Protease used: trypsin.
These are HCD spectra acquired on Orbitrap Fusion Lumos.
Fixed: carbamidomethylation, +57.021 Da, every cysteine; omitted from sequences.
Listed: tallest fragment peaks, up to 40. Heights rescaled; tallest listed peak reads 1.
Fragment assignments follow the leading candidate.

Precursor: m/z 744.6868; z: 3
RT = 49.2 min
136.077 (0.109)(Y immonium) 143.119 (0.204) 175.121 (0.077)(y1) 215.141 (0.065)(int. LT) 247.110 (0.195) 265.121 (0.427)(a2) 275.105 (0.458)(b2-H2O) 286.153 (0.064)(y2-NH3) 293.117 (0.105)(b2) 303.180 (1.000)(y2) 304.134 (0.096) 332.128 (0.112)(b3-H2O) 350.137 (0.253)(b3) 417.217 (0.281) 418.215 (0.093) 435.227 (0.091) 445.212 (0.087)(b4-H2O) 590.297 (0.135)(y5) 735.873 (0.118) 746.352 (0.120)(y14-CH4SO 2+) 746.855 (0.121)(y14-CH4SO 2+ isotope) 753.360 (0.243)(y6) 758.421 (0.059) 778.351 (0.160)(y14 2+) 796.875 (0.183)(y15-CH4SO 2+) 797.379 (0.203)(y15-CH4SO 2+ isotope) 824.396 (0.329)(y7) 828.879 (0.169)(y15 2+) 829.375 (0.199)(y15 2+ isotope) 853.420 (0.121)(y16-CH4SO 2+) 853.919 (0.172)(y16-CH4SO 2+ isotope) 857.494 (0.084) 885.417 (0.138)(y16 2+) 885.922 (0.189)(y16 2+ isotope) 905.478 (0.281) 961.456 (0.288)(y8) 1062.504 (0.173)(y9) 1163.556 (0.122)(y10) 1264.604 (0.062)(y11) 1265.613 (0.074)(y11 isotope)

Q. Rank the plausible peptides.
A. EYGILTGSM(+15.99)TTTHAYTADQR
Est. probability: 99%

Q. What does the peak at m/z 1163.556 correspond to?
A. m/z 1163.556 is identified as y10, representing the last 10 residues (TTHAYTADQR), charge 1+.

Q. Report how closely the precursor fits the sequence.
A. That is an error of +9.9 ppm, since the calculated m/z is 744.6794.

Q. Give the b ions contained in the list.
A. b2 and b3.